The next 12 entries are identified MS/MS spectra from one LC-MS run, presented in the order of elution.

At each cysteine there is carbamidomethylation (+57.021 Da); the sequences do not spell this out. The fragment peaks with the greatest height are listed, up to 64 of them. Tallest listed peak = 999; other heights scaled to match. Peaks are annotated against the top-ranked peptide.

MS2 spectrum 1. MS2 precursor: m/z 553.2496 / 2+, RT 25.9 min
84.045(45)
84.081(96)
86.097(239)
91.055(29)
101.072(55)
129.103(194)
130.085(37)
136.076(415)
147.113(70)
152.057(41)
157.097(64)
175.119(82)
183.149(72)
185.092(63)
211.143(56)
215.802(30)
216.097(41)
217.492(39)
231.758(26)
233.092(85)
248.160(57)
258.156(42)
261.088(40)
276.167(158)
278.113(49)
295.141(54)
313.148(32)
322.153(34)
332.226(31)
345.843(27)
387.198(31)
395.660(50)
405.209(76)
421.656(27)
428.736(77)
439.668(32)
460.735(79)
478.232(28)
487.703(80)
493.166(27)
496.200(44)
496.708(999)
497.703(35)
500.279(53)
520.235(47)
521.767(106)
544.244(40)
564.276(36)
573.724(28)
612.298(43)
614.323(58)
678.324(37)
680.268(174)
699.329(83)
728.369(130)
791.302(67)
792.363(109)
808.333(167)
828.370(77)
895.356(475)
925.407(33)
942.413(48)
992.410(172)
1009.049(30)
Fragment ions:
m/z 175.12: y1 +R
m/z 276.17: y2 +T
m/z 405.21: y3 +E
m/z 520.24: y4 +D
m/z 680.27: y5 +C
m/z 808.33: y6 +Q
m/z 895.36: y7 +S
m/z 992.41: y8 +P
m/z 496.71: y8(2+)
m/z 211.14: b2 +IP
m/z 258.16: y2-18
m/z 387.20: y3-18
m/z 791.30: y6-17
m/z 395.66: y6-18(2+)
m/z 439.67: y7-17(2+)
m/z 487.70: y8-18(2+)
m/z 183.15: a2
m/z 544.24: precursor-18(2+)
m/z 157.10: internal-PS-28
m/z 185.09: internal-PS
m/z 216.10: internal-SQ
m/z 295.14: internal-PSQ-18
m/z 313.15: internal-PSQ
m/z 84.05: imm E-18
m/z 86.10: imm L/I
m/z 101.07: imm Q
Best candidate: IPSQCDETR, probability 99%
Modifications: only the fixed ones
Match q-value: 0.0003
Organism: Segatella baroniae
Measured neutral mass: 1104.485 Da
Residues the ladder does not order: none

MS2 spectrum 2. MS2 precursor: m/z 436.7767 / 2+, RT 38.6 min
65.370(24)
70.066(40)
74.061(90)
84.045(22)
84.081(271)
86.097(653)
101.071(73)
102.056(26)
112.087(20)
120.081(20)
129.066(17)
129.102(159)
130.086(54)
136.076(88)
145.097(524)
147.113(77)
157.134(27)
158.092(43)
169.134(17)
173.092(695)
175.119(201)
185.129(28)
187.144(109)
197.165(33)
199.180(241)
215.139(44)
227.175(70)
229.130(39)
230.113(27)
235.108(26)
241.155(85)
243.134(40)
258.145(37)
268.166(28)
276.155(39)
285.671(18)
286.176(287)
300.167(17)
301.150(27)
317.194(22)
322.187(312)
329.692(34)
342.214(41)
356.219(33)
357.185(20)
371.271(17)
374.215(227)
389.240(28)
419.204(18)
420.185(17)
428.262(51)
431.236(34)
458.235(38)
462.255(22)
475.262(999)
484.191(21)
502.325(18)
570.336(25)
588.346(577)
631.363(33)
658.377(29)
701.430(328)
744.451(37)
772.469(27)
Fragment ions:
m/z 147.11: y1 +K
m/z 276.16: y2 +E
m/z 389.24: y3 +I
m/z 502.33: y4 +I
m/z 631.36: y5 +E
m/z 744.45: y6 +L
m/z 129.10: y1-18
m/z 130.09: y1-17
m/z 258.15: y2-18
m/z 428.26: precursor-17(2+)
m/z 84.05: imm E-18
m/z 84.08: imm K-17
m/z 86.10: imm L/I
m/z 102.06: imm E
Best candidate: KLEIIEK, probability 90%
Modifications: none
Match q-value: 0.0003
Organism: Segatella baroniae
Measured neutral mass: 871.539 Da
Residues the ladder does not order: none
Looks chimeric with: TALITGAAR (2+, m/z 437.26): b2 173.09, y1 175.12, b3 286.18, y3 317.19, y4 374.22, y5 475.26, y6 588.35, y7 701.43, y8 772.47

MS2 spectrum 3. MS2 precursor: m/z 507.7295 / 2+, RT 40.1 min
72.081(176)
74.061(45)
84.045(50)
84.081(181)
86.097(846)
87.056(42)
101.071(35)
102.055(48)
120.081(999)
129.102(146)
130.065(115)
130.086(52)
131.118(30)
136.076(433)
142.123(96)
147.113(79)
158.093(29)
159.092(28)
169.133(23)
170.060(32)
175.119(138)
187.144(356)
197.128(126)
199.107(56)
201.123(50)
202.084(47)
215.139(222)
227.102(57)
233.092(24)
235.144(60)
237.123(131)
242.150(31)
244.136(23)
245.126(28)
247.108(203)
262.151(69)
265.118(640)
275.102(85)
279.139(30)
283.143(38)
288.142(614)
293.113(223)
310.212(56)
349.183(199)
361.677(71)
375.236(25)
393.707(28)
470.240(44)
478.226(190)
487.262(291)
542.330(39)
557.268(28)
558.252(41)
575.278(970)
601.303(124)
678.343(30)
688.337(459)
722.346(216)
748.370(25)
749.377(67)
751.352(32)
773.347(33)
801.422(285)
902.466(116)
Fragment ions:
m/z 175.12: y1 +R
m/z 262.15: y2 +S
m/z 349.18: y3 +S
m/z 478.23: y4 +E
m/z 575.28: y5 +P
m/z 288.14: y5(2+)
m/z 722.35: y6 +F
m/z 361.68: y6(2+)
m/z 293.11: b2 +EY
m/z 158.09: y1-17
m/z 245.13: y2-17
m/z 557.27: y5-18
m/z 558.25: y5-17
m/z 279.14: y5-18(2+)
m/z 275.10: b2-18
m/z 102.06: a1
m/z 265.12: a2
m/z 199.11: internal-PE-28
m/z 227.10: internal-PE
m/z 84.05: imm E-18
m/z 120.08: imm F
m/z 136.08: imm Y
Best candidate: EYFPESSR, probability 99%
Modifications: none
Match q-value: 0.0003
Organism: Segatella baroniae
Measured neutral mass: 1013.444 Da
Residues the ladder does not order: E1-Y2
Looks chimeric with: ITISNPTNR (2+, m/z 508.28): b2 215.14, y4 487.26, y5 601.30, y6 688.34, y7 801.42, y8 902.47

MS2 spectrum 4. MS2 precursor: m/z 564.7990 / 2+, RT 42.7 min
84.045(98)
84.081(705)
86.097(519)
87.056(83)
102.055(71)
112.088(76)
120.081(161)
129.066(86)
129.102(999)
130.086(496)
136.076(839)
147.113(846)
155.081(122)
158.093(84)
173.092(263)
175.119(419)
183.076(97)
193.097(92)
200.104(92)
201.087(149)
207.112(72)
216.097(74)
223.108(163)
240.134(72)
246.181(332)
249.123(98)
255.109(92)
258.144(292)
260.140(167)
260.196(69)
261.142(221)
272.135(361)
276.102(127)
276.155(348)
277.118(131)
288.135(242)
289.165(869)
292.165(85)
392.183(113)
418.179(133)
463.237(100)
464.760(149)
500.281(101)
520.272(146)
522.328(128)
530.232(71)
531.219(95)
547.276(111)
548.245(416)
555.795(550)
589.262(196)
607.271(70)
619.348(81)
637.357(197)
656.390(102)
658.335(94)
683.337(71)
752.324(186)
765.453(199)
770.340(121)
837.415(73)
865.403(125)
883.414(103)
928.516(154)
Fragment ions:
m/z 147.11: y1 +K
m/z 246.18: y2 +V
m/z 522.33: y4 +YI
m/z 637.36: y5 +D
m/z 765.45: y6 +K
m/z 928.52: y7 +Y
m/z 464.76: y7(2+)
m/z 500.28: y8(2+) +A
m/z 201.09: b2 +EA
m/z 607.27: b5 +YKD
m/z 770.34: b6 +Y
m/z 883.41: b7 +I
m/z 129.10: y1-18
m/z 130.09: y1-17
m/z 619.35: y5-18
m/z 183.08: b2-18
m/z 589.26: b5-18
m/z 752.32: b6-18
m/z 865.40: b7-18
m/z 102.06: a1
m/z 173.09: a2
m/z 555.80: precursor-18(2+)
m/z 292.17: internal-YK
m/z 392.18: internal-DYI
m/z 84.05: imm E-18
m/z 84.08: imm K-17
m/z 86.10: imm L/I
m/z 136.08: imm Y
Best candidate: EAYKDYIVK, probability 99%
Modifications: none
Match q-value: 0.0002
Organism: Segatella baroniae
Measured neutral mass: 1127.583 Da
Residues the ladder does not order: none

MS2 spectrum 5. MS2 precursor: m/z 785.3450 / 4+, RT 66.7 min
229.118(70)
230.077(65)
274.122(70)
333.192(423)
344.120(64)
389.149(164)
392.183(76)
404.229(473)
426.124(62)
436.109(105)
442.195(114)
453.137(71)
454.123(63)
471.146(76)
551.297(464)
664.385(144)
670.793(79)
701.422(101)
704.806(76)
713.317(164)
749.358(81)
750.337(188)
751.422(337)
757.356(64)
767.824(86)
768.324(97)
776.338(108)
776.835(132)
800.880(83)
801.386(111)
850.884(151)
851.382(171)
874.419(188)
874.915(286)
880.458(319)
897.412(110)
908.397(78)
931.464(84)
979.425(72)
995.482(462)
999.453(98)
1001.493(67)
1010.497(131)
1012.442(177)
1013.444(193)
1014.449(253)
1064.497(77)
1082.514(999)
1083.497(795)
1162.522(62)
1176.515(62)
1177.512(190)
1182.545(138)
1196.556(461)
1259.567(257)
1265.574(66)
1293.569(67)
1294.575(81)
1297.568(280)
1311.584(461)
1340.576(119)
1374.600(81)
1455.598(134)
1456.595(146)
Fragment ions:
m/z 749.36: y6
m/z 999.45: y8 +SY
m/z 1162.52: y9 +Y
m/z 1259.57: y10 +P
m/z 1374.60: y11 +D
m/z 850.88: y14(2+) +PTQ
m/z 750.34: b7
m/z 908.40: b9 +SA
m/z 979.43: b10 +A
m/z 851.38: y14(2+) 13C
Best candidate: YADTDAISAAVNMDPTQDPYSYTSNYHK, probability 90%
Modifications: none
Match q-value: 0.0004
Organism: Segatella baroniae
Measured neutral mass: 3137.351 Da
Residues the ladder does not order: Y1-I7, S8-A9, V11-D14, P15-Q17, S21-Y22, T23-K28
Looks chimeric with: LCDVADFSDWTNK (2+, m/z 785.85): b2 274.12, b3 389.15, y7 897.41, y8 1012.44, y10 1182.55, y11 1297.57

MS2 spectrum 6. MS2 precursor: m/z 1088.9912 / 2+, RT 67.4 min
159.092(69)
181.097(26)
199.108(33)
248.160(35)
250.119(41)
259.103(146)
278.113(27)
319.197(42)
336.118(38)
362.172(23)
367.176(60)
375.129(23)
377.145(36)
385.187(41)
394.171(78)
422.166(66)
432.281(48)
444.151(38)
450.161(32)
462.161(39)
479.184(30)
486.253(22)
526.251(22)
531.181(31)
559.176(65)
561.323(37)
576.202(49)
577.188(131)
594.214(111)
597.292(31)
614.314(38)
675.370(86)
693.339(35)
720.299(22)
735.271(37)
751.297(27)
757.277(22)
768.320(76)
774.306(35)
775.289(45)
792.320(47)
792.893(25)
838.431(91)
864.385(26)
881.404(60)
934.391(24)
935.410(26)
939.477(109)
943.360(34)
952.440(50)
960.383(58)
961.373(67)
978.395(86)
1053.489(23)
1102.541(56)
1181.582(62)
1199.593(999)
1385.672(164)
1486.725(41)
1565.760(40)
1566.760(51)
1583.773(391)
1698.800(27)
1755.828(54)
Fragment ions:
m/z 248.16: y2 +TK
m/z 319.20: y3 +A
m/z 432.28: y4 +L
m/z 561.32: y5 +E
m/z 675.37: y6 +N
m/z 838.43: y7 +Y
m/z 939.48: y8 +T
m/z 1102.54: y9 +Y
m/z 1199.59: y10 +P
m/z 1385.67: y11 +W
m/z 693.34: y11(2+)
m/z 1486.73: y12 +T
m/z 1583.77: y13 +P
m/z 1698.80: y14 +D
m/z 1755.83: y15 +G
m/z 259.10: b3 +SGN
m/z 422.17: b4 +Y
m/z 479.18: b5 +G
m/z 594.21: b6 +D
m/z 792.32: b8 +PT
m/z 978.40: b9 +W
m/z 1181.58: y10-18
m/z 1565.76: y13-18
m/z 1566.76: y13-17
m/z 462.16: b5-17
m/z 576.20: b6-18
m/z 577.19: b6-17
m/z 774.31: b8-18
m/z 775.29: b8-17
m/z 960.38: b9-18
m/z 961.37: b9-17
m/z 394.17: a4
m/z 181.10: internal-PT-18
m/z 199.11: internal-PT
m/z 250.12: internal-NY-28
m/z 278.11: internal-NY
m/z 336.12: internal-YGD
m/z 362.17: internal-PYT
m/z 367.18: internal-PTW-18
m/z 385.19: internal-PTW
m/z 450.16: internal-NYGD
m/z 768.32: internal-PYTYNE
m/z 159.09: imm W
Best candidate: SGNYGDPTWPYTYNELATK, probability 99%
Modifications: none
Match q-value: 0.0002
Organism: Segatella baroniae
Measured neutral mass: 2175.968 Da
Residues the ladder does not order: S1-N3, T18-K19

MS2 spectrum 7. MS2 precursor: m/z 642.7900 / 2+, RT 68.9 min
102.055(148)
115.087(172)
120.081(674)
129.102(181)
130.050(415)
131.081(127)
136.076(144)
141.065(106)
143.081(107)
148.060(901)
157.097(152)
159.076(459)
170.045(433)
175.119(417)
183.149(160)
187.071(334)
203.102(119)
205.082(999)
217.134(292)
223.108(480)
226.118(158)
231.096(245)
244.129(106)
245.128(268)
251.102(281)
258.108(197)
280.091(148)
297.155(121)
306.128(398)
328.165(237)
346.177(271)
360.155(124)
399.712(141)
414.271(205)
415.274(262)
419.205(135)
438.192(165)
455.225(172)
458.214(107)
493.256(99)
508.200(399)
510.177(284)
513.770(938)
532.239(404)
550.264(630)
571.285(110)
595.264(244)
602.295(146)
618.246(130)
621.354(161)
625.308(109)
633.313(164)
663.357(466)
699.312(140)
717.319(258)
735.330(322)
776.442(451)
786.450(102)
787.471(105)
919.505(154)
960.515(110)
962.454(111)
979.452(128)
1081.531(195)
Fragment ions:
m/z 148.06: y1 +E
m/z 205.08: y2 +G
m/z 306.13: y3 +T
m/z 157.10: b2 +VG
m/z 244.13: b3 +S
m/z 735.33: b8
m/z 979.45: b10 +PF
m/z 130.05: y1-18
m/z 187.07: y2-18
m/z 532.24: y5-18
m/z 226.12: b3-18
m/z 297.16: b4-18
m/z 455.23: b6-18
m/z 602.30: b7-18
m/z 717.32: b8-18
m/z 129.10: a2
m/z 328.17: internal-PFT-18
m/z 346.18: internal-PFT
m/z 360.16: internal-FDP
m/z 102.06: imm E
m/z 120.08: imm F
Best candidate: VGSAGTFDPFTGE, probability 99%
Modifications: none
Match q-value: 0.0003
Organism: Segatella baroniae
Measured neutral mass: 1283.565 Da
Residues the ladder does not order: V1-G2, A4-D8, P9-F10

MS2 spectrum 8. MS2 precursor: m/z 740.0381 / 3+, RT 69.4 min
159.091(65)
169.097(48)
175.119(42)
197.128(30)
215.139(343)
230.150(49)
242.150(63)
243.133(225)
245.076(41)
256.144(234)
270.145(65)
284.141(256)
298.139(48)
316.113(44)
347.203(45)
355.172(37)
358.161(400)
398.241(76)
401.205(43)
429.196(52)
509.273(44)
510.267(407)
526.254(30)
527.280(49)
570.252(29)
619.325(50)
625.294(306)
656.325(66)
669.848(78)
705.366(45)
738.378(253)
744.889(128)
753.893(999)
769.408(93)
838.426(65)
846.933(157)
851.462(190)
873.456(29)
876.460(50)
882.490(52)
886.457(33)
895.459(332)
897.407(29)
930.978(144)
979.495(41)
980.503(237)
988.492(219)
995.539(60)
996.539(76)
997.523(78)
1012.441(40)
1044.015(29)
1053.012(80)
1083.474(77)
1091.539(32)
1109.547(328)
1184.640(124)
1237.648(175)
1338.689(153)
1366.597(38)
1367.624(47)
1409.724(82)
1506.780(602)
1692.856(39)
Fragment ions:
m/z 175.12: y1 +R
m/z 347.20: y3 +AT
m/z 510.27: y4 +Y
m/z 625.29: y5 +D
m/z 738.38: y6 +I
m/z 851.46: y7 +L
m/z 980.50: y8 +E
m/z 1237.65: y10 +KE
m/z 619.33: y10(2+)
m/z 1338.69: y11 +T
m/z 669.85: y11(2+)
m/z 1409.72: y12 +A
m/z 705.37: y12(2+)
m/z 1506.78: y13 +P
m/z 753.89: y13(2+)
m/z 1692.86: y14 +W
m/z 846.93: y14(2+)
m/z 895.46: y15(2+) +P
m/z 930.98: y16(2+) +A
m/z 988.49: y17(2+) +D
m/z 1053.01: y18(2+) +E
m/z 243.13: b2 +LE
m/z 358.16: b3 +D
m/z 429.20: b4 +A
m/z 526.25: b5 +P
m/z 744.89: y13-18(2+)
m/z 838.43: y14-17(2+)
m/z 886.46: y15-18(2+)
m/z 1044.02: y18-18(2+)
m/z 215.14: a2
m/z 401.21: a4
m/z 1109.55: precursor(2+)
m/z 169.10: internal-AP
m/z 230.15: internal-TK
m/z 245.08: internal-ED
m/z 256.14: internal-PW-28
m/z 270.15: internal-PAT
m/z 284.14: internal-PW
m/z 316.11: internal-EDA
m/z 398.24: internal-PATK
m/z 527.28: internal-PATKE
m/z 656.33: internal-PATKEE
m/z 159.09: imm W
Best candidate: LEDAPWPATKEELIDYATR, probability 99%
Modifications: none
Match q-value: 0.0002
Organism: Segatella baroniae
Measured neutral mass: 2217.092 Da
Residues the ladder does not order: K10-E11, A17-T18

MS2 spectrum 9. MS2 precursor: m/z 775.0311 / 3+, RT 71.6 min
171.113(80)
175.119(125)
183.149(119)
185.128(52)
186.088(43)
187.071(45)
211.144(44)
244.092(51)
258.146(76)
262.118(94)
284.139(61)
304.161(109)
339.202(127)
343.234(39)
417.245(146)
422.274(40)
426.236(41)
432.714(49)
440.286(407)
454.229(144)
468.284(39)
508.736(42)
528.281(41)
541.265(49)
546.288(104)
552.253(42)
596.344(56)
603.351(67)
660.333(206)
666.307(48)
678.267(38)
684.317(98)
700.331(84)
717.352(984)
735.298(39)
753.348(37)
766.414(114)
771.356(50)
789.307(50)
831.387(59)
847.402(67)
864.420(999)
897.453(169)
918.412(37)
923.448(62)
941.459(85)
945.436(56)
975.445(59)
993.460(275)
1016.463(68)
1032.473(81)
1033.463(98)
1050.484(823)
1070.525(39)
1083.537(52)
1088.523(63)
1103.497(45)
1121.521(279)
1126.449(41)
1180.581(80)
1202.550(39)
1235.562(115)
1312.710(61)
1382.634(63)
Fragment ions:
m/z 175.12: y1 +R
m/z 304.16: y2 +E
m/z 417.25: y3 +I
m/z 546.29: y4 +E
m/z 660.33: y5 +N
m/z 717.35: y6 +G
m/z 864.42: y7 +F
m/z 432.71: y7(2+)
m/z 993.46: y8 +E
m/z 1050.48: y9 +G
m/z 1121.52: y10 +A
m/z 1235.56: y11 +N
m/z 1382.63: y12 +F
m/z 171.11: b2 +GL
m/z 258.15: b3 +S
m/z 468.28: b5 +PI
m/z 596.34: b6 +Q
m/z 941.46: b9 +DTE
m/z 1088.52: b10 +F
m/z 528.28: y4-18
m/z 700.33: y6-17
m/z 847.40: y7-17
m/z 975.45: y8-18
m/z 1032.47: y9-18
m/z 552.25: y10-18(2+)
m/z 923.45: b9-18
m/z 440.29: a5
m/z 183.15: internal-PI-28
m/z 186.09: internal-NA
m/z 187.07: internal-GE
m/z 211.14: internal-PI
m/z 244.09: internal-QD
m/z 262.12: internal-FN
m/z 339.20: internal-PIQ
m/z 426.24: internal-SPIQ
m/z 454.23: internal-PIQD
m/z 684.32: internal-PIQDTE
Best candidate: GLSPIQDTEFNAGEFGNEIER, probability 99%
Modifications: none
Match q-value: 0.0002
Organism: Segatella baroniae
Measured neutral mass: 2322.071 Da
Residues the ladder does not order: G1-L2, P4-I5, D7-E9

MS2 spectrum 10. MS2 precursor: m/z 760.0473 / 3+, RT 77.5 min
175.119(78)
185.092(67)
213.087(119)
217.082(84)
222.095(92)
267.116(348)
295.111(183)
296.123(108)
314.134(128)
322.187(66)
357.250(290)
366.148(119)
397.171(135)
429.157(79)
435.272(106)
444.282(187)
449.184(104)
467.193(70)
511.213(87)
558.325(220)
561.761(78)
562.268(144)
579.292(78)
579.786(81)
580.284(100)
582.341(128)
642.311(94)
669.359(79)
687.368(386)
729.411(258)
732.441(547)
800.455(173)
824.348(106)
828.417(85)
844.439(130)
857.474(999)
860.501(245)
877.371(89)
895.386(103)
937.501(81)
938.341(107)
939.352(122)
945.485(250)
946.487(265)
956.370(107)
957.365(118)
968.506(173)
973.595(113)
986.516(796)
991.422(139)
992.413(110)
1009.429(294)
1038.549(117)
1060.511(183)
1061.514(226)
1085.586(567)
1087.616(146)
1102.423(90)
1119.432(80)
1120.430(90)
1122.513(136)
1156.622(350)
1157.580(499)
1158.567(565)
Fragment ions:
m/z 357.25: y3 +PIK
m/z 444.28: y4 +S
m/z 558.33: y5 +N
m/z 687.37: y6 +E
m/z 800.46: y7 +I
m/z 857.47: y8 +G
m/z 986.52: y9 +E
m/z 1085.59: y10 +V
m/z 1156.62: y11 +A
m/z 295.11: b2 +MY
m/z 366.15: b3 +A
m/z 467.19: b4 +T
m/z 580.28: b5 +I
m/z 824.35: b7 +ED
m/z 895.39: b8 +A
m/z 1009.43: b9 +N
m/z 1122.51: b10 +L
m/z 669.36: y6-18
m/z 968.51: y9-18
m/z 449.18: b4-18
m/z 562.27: b5-18
m/z 877.37: b8-18
m/z 991.42: b9-18
m/z 267.12: a2
m/z 185.09: internal-SP
Best candidate: MYATIEDANLAVEGIENSPIK, probability 99%
Modifications: none
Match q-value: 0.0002
Organism: Segatella baroniae
Measured neutral mass: 2277.120 Da
Residues the ladder does not order: M1-Y2, E6-D7, P19-K21
Looks chimeric with: TDGSAGHNDTYPDTDFFLFR (3+, m/z 759.33): y1 175.12, b2 217.08, y2 322.19, y3 435.27, y4 582.34, y5 729.41, y6 844.44, y7 945.49, b10 956.37, y8 1060.51, b11 1119.43

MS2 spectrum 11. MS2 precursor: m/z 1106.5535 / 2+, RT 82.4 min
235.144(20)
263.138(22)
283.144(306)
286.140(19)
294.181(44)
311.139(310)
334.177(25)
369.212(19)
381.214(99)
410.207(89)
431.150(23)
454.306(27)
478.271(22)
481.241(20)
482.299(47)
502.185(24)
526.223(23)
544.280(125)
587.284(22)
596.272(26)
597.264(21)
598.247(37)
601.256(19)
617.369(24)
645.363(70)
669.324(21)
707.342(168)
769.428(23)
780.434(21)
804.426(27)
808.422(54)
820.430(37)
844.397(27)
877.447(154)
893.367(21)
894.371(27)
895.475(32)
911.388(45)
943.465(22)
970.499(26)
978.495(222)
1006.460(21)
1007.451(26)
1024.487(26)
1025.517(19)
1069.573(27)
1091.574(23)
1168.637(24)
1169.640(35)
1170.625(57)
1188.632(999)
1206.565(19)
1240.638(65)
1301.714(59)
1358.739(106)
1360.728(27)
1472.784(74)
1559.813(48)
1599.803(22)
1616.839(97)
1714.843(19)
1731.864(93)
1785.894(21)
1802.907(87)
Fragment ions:
m/z 294.18: y2 +FK
m/z 381.21: y3 +S
m/z 544.28: y4 +Y
m/z 707.34: y5 +Y
m/z 820.43: y6 +L
m/z 877.45: y7 +G
m/z 978.50: y8 +T
m/z 1091.57: y9 +I
m/z 1188.63: y10 +P
m/z 1301.71: y11 +L
m/z 1358.74: y12 +G
m/z 1472.78: y13 +N
m/z 1559.81: y14 +S
m/z 1616.84: y15 +G
m/z 1731.86: y16 +D
m/z 1802.91: y17 +A
m/z 311.14: b2 +FY
m/z 410.21: b3 +V
m/z 481.24: b4 +A
m/z 596.27: b5 +D
m/z 911.39: b9
m/z 1170.63: y10-18
m/z 1599.80: y15-17
m/z 1714.84: y16-17
m/z 894.37: b9-17
m/z 1006.46: b10-18
m/z 1007.45: b10-17
m/z 283.14: a2
m/z 235.14: internal-YV-28
m/z 263.14: internal-YV
m/z 286.14: internal-VAD
m/z 334.18: internal-YVA
m/z 369.21: internal-PITG
m/z 482.30: internal-PITGL
m/z 645.36: internal-PITGLY
Best candidate: FYVADGSNGLPITGLYYSFK, probability 99%
Modifications: none
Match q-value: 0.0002
Organism: Segatella baroniae
Measured neutral mass: 2211.092 Da
Residues the ladder does not order: F1-Y2, F19-K20

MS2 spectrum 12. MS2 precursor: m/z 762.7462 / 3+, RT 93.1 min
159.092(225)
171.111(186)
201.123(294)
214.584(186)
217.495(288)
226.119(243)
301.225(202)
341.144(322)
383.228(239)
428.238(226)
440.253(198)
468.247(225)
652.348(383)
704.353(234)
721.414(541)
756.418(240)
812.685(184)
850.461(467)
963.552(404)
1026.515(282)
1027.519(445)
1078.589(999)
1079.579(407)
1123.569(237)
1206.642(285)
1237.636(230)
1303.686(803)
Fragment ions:
m/z 721.41: y6
m/z 850.46: y7 +E
m/z 963.55: y8 +I
m/z 1078.59: y9 +D
m/z 1206.64: y10 +Q
m/z 1303.69: y11 +P
m/z 652.35: y11(2+)
m/z 171.11: b2 +GL
m/z 756.42: b8
m/z 468.25: b5-17
m/z 201.12: internal-LS
m/z 226.12: internal-PQ
m/z 341.14: internal-PQD
Best candidate: GLSNILSAINPQDIESFNILK, probability 90%
Modifications: none
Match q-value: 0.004
Organism: Segatella baroniae
Measured neutral mass: 2285.217 Da
Residues the ladder does not order: G1-L2, S3-A8, I9-N10, S16-K21

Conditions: The specimen is from Segatella baroniae B14. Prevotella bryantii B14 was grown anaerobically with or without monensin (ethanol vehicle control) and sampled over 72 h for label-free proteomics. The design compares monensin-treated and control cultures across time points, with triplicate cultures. Experimental condition: strain: B14; material: cells; medium: M2-B. The proteins underwent trypsin digestion. Instrument and fragmentation method: Q Exactive HF, HCD.